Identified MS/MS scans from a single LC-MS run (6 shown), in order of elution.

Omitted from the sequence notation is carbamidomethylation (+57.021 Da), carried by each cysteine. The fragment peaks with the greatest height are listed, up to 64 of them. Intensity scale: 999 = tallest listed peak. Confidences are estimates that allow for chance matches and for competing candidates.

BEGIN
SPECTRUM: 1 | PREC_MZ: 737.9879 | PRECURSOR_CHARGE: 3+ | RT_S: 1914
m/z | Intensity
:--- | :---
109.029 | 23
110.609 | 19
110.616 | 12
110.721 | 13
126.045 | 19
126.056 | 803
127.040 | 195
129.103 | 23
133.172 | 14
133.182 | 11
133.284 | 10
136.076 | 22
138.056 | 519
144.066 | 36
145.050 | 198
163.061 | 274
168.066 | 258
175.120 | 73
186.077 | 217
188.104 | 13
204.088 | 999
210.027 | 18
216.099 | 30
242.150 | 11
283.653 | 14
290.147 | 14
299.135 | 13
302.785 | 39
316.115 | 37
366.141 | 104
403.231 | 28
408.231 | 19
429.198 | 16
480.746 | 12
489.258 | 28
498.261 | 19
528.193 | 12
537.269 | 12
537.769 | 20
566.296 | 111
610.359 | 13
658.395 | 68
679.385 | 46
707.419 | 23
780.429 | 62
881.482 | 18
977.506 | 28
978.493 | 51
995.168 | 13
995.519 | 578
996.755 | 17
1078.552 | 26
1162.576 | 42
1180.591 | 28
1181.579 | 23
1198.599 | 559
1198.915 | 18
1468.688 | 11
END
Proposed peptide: N[Glycan:HexNAc2Hex5]TTLYIDR
Conf.: highly likely
Modifications: an N-glycan of composition HexNAc2Hex5 on N1
Chemical formula: C89H146N14O50
Precursor mass error: +4.8 ppm
Explained intensity: 63%
Bonds covered: 7 of 7
Fragment assignments: immonium Y (136.076); oxonium HexNAc fragment (138.056); oxonium HexNAc fragment (144.066); oxonium HexNAc-2H2O (168.066); y1 (175.120); oxonium HexNAc-H2O (186.077); a2 (188.104); oxonium HexNAc (204.088); b2 (216.099); y4++ (283.653); y2 (290.147); b3-H2O (299.135); oxonium HexHexNAc (366.141); y3 (403.231); Y0++ (498.261); oxonium Hex2HexNAc (528.193); y4 (566.296); y5 (679.385); y6 (780.429); y7 (881.482); Y0 (995.519); Y1 (1198.599)

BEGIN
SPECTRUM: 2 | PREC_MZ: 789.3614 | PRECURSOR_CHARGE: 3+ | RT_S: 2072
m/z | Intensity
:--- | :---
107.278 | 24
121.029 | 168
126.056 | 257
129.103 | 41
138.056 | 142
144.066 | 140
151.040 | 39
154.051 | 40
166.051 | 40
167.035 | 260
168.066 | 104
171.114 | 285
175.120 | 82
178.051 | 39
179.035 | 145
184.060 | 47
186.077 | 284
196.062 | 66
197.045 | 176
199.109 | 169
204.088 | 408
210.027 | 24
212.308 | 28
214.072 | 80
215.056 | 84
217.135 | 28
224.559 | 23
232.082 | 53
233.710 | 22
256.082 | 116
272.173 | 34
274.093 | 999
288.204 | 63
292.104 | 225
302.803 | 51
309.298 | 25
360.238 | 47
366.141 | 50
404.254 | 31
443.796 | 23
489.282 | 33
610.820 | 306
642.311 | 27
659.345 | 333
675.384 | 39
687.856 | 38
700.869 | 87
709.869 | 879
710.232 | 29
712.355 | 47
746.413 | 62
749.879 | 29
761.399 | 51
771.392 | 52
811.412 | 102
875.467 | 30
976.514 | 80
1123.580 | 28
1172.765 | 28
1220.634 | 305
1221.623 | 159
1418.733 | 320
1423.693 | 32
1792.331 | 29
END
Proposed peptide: TPPFTEASVEGKR + O-linked sugar of composition HexNAc1Hex1NeuAc2 (+947.323 Da) (site open)
Conf.: highly likely
Fragment assignments: oxonium HexNAc fragment (138.056); oxonium HexNAc fragment (144.066); oxonium HexNAc-2H2O (168.066); a2 (171.114); y1 (175.120); oxonium HexNAc-H2O (186.077); b2 (199.109); oxonium HexNAc (204.088); oxonium NeuAc-H2O (274.093); oxonium NeuAc (292.104); y3 (360.238); oxonium HexHexNAc (366.141); y4 (489.282); y11++ (610.820); y12++ (659.345); y6 (675.384); Y0++ (709.869); y7 (746.413); Y1++ (811.412); y8 (875.467); y9 (976.514); y10 (1123.580); y11 (1220.634); Y0 (1418.733)

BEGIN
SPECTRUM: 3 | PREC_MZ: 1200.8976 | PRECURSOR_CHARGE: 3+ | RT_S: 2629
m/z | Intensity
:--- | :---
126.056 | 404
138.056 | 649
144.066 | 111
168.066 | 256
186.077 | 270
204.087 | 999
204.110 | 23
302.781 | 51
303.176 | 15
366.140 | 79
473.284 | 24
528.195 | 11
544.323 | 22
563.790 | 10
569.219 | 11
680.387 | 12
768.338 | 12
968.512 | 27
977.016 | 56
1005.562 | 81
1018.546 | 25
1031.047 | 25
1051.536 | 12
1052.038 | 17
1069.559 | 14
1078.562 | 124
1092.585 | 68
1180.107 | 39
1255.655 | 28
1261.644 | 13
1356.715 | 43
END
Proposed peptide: LNGVNVTYSPGGHIAGIQR, glycosylated (about 1648 Da of glycan, composition uncertain)
Conf.: highly likely
Fragment assignments: oxonium HexNAc fragment (138.056); oxonium HexNAc fragment (144.066); oxonium HexNAc-2H2O (168.066); oxonium HexNAc-H2O (186.077); oxonium HexNAc (204.087); y2 (303.176); oxonium HexHexNAc (366.140); y4 (473.284); oxonium Hex2HexNAc (528.195); y5 (544.323); Y0++ (977.016); y10 (1005.562); Y1++ (1078.562); y11 (1092.585); Y2++ (1180.107); y12 (1255.655); y13 (1356.715)

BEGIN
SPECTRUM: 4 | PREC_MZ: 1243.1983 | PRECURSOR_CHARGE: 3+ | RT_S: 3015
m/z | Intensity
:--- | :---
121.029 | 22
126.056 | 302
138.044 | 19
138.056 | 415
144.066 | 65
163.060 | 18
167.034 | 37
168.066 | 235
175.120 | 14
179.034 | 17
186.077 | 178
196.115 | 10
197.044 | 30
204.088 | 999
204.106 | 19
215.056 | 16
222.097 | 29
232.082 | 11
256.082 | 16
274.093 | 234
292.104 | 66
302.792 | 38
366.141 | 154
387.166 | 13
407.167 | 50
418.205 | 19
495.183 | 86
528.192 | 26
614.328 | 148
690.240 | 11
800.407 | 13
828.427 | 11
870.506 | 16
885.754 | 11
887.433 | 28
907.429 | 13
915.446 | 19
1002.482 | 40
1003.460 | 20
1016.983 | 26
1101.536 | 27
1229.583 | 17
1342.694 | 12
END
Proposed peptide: SGGNATLQVDSWPVNER plus an N-glycan near 1898 Da; its composition is open
Conf.: highly likely
Fragment assignments: oxonium HexNAc fragment (138.056); oxonium HexNAc fragment (144.066); oxonium HexNAc-2H2O (168.066); y1 (175.120); oxonium HexNAc-H2O (186.077); oxonium HexNAc (204.088); oxonium NeuAc-H2O (274.093); oxonium NeuAc (292.104); oxonium HexHexNAc (366.141); b5 (387.166); y3 (418.205); oxonium Hex2HexNAc (528.192); y5 (614.328); y6 (800.407); b9 (828.427); y7 (887.433); Y0++ (915.446); y8 (1002.482); Y1++ (1016.983); y9 (1101.536); y10 (1229.583); y11 (1342.694)

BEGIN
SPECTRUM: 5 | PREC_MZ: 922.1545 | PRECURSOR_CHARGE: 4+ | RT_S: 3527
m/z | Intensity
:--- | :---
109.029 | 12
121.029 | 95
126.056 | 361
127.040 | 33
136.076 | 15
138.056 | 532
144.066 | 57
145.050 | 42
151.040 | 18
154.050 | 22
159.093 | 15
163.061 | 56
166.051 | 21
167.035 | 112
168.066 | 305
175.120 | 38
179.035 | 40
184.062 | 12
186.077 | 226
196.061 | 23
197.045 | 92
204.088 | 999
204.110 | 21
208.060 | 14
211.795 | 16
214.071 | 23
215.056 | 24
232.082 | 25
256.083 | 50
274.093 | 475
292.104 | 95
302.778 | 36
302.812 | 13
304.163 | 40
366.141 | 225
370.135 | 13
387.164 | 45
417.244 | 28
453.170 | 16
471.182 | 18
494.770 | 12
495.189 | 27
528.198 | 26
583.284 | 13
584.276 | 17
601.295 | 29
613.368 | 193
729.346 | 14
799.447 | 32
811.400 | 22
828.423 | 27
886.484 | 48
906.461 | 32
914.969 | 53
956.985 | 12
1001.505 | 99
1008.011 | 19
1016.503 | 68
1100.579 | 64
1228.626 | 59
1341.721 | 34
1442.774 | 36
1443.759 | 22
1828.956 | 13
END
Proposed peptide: SGGNATLQVDSWPVIER carrying about 1857 Da of N-glycan of unsettled composition
Conf.: highly likely
Fragment assignments: oxonium HexNAc fragment (138.056); oxonium HexNAc fragment (144.066); immonium W (159.093); oxonium HexNAc-2H2O (168.066); y1 (175.120); oxonium HexNAc-H2O (186.077); oxonium HexNAc (204.088); oxonium NeuAc-H2O (274.093); oxonium NeuAc (292.104); y2 (304.163); oxonium HexHexNAc (366.141); b5-NH3 (370.135); b5 (387.164); y3 (417.244); b6-NH3 (471.182); oxonium Hex2HexNAc (528.198); b7-H2O (583.284); b7-NH3 (584.276); b7 (601.295); y5 (613.368); b8 (729.346); y6 (799.447); b9-NH3 (811.400); b9 (828.423); y7 (886.484); Y0++ (914.969); y8 (1001.505); Y1++ (1016.503); y9 (1100.579); y10 (1228.626); y11 (1341.721); y12 (1442.774)

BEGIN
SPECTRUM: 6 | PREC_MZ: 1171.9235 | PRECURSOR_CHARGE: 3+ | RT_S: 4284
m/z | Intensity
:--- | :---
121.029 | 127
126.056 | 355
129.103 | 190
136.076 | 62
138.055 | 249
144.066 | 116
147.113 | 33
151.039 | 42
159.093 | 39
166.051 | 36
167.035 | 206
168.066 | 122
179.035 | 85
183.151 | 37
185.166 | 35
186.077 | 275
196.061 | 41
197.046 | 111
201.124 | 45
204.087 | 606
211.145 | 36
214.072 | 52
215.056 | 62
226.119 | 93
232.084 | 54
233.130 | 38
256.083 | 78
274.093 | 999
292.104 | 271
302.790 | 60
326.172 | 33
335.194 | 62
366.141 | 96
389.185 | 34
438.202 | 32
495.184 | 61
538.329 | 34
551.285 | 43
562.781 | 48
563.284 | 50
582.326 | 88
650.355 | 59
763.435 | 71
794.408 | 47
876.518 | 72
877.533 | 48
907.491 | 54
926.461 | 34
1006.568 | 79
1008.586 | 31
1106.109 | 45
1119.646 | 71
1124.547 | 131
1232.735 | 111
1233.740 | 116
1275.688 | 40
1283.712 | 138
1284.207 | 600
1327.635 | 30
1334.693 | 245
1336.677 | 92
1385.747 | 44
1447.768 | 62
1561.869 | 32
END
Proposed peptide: DLKPQPDIVLLPLPTAYELDSTK with O-linked sugar of composition HexNAc1Hex1NeuAc2 (+947.323 Da) (unlocalised)
Conf.: highly likely
Fragment assignments: y1-H2O (129.103); immonium Y (136.076); oxonium HexNAc fragment (138.055); oxonium HexNAc fragment (144.066); y1 (147.113); y3-H2O++ (159.093); oxonium HexNAc-2H2O (168.066); int. LP-CO (183.151); oxonium HexNAc-H2O (186.077); a2 (201.124); oxonium HexNAc (204.087); int. LP (211.145); int. PQ (226.119); oxonium NeuAc-H2O (274.093); oxonium NeuAc (292.104); int. PDI (326.172); y3 (335.194); oxonium HexHexNAc (366.141); int. PQPD (438.202); int. PDIVL (538.329); int. PQPDI (551.285); y10++ (562.781); y10++ iso1 (563.284); b5 (582.326); int. PQPDIV (650.355); b7 (794.408); b8 (907.491); y8 (926.461); b9 (1006.568); b10 (1119.646); y10 (1124.547); b11 (1232.735); b11 iso1 (1233.740); Y0++ (1283.712); y12 (1334.693); y13 (1447.768)

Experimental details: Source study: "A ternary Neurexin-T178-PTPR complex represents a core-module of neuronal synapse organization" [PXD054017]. Species in the dataset: Mus musculus and Rattus norvegicus. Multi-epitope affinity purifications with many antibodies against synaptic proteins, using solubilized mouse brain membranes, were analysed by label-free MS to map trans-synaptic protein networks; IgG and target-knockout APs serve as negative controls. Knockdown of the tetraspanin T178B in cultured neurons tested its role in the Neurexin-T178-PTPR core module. Proteolysis: trypsin. The experiment used HCD for fragmentation.